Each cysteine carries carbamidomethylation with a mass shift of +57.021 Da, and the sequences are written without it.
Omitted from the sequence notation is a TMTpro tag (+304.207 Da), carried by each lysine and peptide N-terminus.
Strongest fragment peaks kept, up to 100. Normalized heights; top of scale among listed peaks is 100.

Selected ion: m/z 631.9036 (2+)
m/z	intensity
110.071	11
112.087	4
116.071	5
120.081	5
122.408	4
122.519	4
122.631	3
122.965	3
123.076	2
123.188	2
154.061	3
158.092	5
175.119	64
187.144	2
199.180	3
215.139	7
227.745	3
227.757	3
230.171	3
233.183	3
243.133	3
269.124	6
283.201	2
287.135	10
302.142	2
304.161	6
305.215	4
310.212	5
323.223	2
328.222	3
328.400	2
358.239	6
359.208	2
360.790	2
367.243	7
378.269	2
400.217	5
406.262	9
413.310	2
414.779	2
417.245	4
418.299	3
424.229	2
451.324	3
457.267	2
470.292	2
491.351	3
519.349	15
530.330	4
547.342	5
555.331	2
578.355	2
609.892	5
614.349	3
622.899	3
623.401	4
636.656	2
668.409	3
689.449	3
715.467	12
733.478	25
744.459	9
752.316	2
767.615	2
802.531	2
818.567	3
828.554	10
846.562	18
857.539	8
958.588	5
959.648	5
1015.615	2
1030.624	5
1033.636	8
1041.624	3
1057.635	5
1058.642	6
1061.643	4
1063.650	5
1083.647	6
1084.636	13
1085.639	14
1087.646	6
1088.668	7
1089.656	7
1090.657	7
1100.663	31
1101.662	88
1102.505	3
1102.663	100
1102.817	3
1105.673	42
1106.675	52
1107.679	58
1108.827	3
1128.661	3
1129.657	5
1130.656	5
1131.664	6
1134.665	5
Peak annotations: 175.12 [y1]; 304.16 [y2]; 417.25 [y3]; 530.33 [y4]; 744.46 [y6]; 857.54 [y7]; 406.26 [b1]; 519.35 [b2]; 733.48 [b4]; 846.56 [b5]; 959.65 [b6]; 158.09 [y1-NH3]; 287.14 [y2-NH3]; 400.22 [y3-NH3]; 614.35 [y5-NH3]; 715.47 [b4-H2O]; 828.55 [b5-H2O]; 378.27 [a1]; 491.35 [a2]; 818.57 [a5]; 622.90 [precursor-H2O 2+]; 310.21 [int. LIT-H2O]; 328.22 [int. LIT]; 457.27 [int. TLIE]; 112.09 [imm(R-NH3)]; 305.22 [whole tag]; 623.40 [precursor-H2O 2+ isotope]
Interpretation: TLITLIER, probability 0.99
Mods: only the fixed ones
Theoretical neutral mass: 1261.7930 Da
Precursor error: -0.3 ppm
Matched intensity: 27%
Cleavages seen: 6 of 7
Protein: SWI/SNF-related matrix-associated actin-dependent regulator of chromatin subfamily A member 5 (SMARCA5, O60264)
Position in protein: 1003-1010
Specificity: one end was not made by the enzyme

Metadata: Sample from Homo sapiens. Recorded for this sample: material: cells. Digestion of the proteins employed trypsin. Which fragmentation method? HCD.